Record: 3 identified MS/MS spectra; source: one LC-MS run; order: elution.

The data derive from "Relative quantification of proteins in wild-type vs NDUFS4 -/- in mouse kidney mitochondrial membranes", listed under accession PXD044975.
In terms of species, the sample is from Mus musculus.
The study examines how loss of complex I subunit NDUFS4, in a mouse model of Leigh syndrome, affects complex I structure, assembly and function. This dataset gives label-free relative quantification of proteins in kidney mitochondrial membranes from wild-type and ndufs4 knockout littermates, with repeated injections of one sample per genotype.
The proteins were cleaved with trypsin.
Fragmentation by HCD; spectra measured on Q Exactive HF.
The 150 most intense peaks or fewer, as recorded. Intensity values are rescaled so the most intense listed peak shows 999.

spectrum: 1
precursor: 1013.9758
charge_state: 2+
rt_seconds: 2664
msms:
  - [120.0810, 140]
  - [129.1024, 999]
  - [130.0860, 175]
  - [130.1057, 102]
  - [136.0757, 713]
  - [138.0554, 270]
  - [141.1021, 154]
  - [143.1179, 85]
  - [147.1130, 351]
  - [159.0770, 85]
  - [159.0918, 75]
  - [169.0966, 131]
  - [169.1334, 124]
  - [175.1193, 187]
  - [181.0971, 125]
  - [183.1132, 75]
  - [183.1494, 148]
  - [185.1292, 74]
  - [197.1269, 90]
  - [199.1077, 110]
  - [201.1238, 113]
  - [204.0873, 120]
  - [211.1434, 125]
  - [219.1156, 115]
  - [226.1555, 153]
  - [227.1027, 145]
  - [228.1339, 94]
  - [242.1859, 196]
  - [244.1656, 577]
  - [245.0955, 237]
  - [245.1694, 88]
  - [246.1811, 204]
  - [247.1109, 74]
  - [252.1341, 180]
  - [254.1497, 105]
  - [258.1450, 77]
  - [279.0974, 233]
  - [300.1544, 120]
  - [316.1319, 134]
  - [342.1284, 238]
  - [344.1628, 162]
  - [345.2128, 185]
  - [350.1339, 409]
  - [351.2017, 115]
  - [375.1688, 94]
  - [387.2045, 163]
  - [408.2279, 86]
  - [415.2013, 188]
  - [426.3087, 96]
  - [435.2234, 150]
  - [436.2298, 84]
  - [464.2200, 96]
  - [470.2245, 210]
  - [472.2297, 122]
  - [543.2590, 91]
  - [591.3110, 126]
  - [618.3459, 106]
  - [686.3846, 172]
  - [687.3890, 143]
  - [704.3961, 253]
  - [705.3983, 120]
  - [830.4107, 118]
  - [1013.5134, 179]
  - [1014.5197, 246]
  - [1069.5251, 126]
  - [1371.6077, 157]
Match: APM[Oxidation]VQINDNYYEDLTPK 0.99
Formula: C89H135N21O31S; Calculated mass: 2025.9354 Da; Source protein: NADH dehydrogenase [ubiquinone] flavoprotein 2, mitochondrial (Ndufv2, Q9D6J6)
Labelled peaks: 129.1024 = y1-H2O, 136.0757 = immonium Y, 244.1656 = y2, 147.1130 = y1, 415.2013 = b4, 345.2128 = y3, 252.1341 = b3-CH4SO, 130.0860 = y1-NH3, 387.2045 = a4, 344.1628 = PM[Oxidation]V internal, 1371.6077 = y11, 141.1021 = a2, 226.1555 = y2-H2O, 316.1319 = b3, 169.0966 = b2, 351.2017 = b4-CH4SO, 130.1057 = y1-H2O+i, 375.1688 = M[Oxidation]VQ internal, 543.2590 = b5, 245.1694 = y2+i

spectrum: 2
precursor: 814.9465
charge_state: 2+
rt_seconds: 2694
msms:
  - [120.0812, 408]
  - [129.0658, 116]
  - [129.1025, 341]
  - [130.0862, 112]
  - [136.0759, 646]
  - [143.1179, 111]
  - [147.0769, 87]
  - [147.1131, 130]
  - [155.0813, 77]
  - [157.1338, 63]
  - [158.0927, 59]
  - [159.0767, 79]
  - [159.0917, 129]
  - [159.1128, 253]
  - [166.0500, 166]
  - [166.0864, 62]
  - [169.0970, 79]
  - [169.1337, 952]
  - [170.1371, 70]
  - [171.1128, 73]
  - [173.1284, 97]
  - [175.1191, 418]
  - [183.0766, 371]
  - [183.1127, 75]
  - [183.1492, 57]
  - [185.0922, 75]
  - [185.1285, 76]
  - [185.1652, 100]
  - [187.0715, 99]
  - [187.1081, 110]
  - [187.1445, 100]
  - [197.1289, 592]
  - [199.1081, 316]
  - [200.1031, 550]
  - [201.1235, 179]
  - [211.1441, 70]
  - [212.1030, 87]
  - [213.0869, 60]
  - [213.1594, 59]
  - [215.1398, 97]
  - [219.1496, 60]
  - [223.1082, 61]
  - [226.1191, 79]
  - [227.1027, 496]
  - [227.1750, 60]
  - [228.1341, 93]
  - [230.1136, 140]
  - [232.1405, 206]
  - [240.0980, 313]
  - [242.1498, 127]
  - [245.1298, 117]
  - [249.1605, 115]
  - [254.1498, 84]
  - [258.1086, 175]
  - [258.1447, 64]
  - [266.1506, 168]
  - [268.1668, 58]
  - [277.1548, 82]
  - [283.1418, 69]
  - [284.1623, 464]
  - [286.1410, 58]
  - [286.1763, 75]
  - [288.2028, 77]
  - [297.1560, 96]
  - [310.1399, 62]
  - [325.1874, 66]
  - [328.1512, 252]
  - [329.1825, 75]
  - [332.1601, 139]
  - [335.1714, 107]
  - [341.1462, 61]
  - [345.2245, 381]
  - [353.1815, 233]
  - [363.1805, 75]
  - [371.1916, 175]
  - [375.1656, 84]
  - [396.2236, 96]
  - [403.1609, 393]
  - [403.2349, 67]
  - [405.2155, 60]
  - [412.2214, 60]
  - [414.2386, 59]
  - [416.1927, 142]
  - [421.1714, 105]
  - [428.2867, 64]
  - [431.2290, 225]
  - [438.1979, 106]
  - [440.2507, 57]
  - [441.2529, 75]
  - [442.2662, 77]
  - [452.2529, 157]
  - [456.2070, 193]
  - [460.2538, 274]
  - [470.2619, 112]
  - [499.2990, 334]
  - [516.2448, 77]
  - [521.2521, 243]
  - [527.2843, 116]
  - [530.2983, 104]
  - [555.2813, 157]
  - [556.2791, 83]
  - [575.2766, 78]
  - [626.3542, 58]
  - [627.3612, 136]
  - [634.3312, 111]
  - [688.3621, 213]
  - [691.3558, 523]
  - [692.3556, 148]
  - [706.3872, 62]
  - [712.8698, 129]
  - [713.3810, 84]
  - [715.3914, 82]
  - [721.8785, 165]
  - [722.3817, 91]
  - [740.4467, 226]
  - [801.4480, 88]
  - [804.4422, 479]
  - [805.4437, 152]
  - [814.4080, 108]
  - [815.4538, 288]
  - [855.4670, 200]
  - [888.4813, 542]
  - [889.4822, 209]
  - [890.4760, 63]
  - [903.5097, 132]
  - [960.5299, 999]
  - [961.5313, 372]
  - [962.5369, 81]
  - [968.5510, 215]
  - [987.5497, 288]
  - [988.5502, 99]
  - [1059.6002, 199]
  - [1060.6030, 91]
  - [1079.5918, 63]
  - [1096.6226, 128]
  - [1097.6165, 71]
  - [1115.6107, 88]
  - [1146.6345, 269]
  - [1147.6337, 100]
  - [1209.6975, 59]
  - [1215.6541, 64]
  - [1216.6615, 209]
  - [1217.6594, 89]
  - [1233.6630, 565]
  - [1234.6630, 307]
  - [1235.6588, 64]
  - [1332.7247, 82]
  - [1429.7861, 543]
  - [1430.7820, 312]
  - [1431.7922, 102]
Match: AQPVSSVGVLGLGTMGR 0.99
Formula: C69H121N21O22S; Calculated mass: 1627.8716 Da; Source protein: Peroxisomal bifunctional enzyme (Ehhadh, Q9DBM2)
Labelled peaks: 960.5299 = y10, 1233.6630 = y13, 200.1031 = b2, 1429.7861 = y15, 691.3558 = y7, 804.4422 = y8, 284.1623 = PVS internal, 175.1191 = y1, 961.5313 = y10+i, 183.0766 = b2-NH3, 1430.7820 = y15+i, 1234.6630 = y13+i, 1146.6345 = y12, 521.2521 = y5, 232.1405 = y2, 1059.6002 = y11, 371.1916 = PVSS internal, 266.1506 = PVS-H2O internal, 452.2529 = y9²⁺, 805.4437 = y8+i, 692.3556 = y7+i, 903.5097 = y9, 527.2843 = PVSSVG internal, 470.2619 = PVSSV internal, 634.3312 = y6, 530.2983 = y11²⁺, 1431.7922 = y15+2i, 1147.6337 = y12+i, 396.2236 = b4, 297.1560 = b3, 228.1341 = GLG internal, 1060.6030 = y11+i, 1332.7247 = y14, 715.3914 = y15²⁺, 962.5369 = y10+2i, 329.1825 = GLGT internal, 363.1805 = y3, 325.1874 = QPV internal, 1235.6588 = y13+2i, 1215.6541 = y13-H2O, 706.3872 = y15-H2O²⁺, 412.2214 = QPVS internal, 158.0927 = y1-NH3

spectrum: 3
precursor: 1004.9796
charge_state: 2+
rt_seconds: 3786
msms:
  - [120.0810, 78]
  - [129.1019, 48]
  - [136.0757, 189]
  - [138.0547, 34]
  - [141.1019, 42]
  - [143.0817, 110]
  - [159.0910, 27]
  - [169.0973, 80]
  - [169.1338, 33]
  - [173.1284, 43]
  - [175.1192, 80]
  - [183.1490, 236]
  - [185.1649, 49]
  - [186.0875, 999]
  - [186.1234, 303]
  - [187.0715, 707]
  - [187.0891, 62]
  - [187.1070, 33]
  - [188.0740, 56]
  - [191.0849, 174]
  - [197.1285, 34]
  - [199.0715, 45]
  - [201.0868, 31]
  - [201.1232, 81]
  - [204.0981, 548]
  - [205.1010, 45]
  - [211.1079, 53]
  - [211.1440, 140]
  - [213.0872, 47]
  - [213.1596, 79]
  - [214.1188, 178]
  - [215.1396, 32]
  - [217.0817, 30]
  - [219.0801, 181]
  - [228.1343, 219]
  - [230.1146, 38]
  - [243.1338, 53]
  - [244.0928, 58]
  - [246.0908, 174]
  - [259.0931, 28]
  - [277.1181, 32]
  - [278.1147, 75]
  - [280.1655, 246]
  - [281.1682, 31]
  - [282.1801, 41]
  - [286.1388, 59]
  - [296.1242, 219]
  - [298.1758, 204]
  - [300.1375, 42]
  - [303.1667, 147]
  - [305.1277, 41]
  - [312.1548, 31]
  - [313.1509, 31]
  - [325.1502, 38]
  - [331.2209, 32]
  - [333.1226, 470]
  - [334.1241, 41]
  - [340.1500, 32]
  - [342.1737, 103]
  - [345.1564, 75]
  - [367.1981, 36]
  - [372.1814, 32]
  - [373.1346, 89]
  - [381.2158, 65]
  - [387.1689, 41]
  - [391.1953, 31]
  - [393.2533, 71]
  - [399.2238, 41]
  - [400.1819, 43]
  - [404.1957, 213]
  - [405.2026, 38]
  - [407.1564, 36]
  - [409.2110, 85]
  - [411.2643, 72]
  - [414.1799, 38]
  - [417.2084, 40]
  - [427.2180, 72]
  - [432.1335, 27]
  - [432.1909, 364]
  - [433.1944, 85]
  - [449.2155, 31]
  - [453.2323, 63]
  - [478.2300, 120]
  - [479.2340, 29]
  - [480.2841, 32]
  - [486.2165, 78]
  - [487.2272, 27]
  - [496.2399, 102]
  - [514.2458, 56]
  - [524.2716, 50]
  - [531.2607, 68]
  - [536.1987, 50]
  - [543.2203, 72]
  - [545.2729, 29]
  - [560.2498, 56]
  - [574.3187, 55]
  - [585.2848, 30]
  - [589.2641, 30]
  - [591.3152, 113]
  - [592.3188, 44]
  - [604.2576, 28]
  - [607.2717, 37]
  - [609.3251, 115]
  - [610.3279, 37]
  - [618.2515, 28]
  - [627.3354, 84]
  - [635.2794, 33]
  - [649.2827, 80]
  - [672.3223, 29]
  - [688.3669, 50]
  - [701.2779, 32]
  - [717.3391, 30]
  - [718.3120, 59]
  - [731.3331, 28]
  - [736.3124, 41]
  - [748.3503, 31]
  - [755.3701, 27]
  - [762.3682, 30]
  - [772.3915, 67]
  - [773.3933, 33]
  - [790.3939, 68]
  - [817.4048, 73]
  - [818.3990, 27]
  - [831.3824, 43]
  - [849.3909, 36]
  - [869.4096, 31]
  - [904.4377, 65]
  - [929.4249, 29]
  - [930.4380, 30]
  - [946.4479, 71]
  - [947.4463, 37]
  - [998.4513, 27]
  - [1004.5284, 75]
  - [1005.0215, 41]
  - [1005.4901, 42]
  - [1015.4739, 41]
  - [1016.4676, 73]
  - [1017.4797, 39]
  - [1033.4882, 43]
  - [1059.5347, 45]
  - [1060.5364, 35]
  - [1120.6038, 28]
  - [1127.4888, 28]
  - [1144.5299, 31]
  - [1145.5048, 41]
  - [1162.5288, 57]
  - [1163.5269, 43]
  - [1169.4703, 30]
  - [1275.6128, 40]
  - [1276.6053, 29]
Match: ESPLSLYNEELVSMNVQG 0.99
Formula: C86H137N21O32S; Calculated mass: 2007.9459 Da; Source protein: Argininosuccinate synthase (Ass1, P16460)
Labelled peaks: 186.0875 = y2-H2O, 187.0715 = y2-NH3, 204.0981 = y2, 333.1226 = SMN internal, 432.1909 = VSMN internal, 280.1655 = SPL-H2O internal, 296.1242 = b3-H2O, 298.1758 = SPL internal, 136.0757 = immonium Y, 303.1667 = y3, 478.2300 = SLYN internal, 609.3251 = b6-H2O, 496.2399 = b5-H2O, 373.1346 = NEE internal, 433.1944 = VSMN internal+i, 409.2110 = b4-H2O, 627.3354 = b6, 486.2165 = NEEL internal, 345.1564 = MNV internal, 1016.4676 = b9-NH3, 427.2180 = b4, 790.3939 = b7, 772.3915 = b7-H2O, 904.4377 = b8, 187.0891 = y2-H2O+i, 286.1388 = a3, 1162.5288 = b10, 514.2458 = b5, 188.0740 = y2-NH3+i, 536.1987 = YNEE internal, 688.3669 = PLSLYN internal, 205.1010 = y2+i, 199.0715 = b2-H2O, 400.1819 = y4-NH3, 1163.5269 = b10+i, 1033.4882 = b9, 1005.4901 = a9, 1015.4739 = b9-H2O, 399.2238 = a4, 334.1241 = SMN internal+i, 1145.5048 = b10-NH3, 417.2084 = y4, 1275.6128 = b11, 1017.4797 = b9-NH3+i, 610.3279 = b6-H2O+i, 407.1564 = YNE internal, 635.2794 = y6, 773.3933 = b7-H2O+i, 1144.5299 = b10-H2O, 391.1953 = LYN internal, 281.1682 = SPL-H2O internal+i, 217.0817 = b2, 479.2340 = SLYN internal+i, 1276.6053 = b11+i, 618.2515 = y6-NH3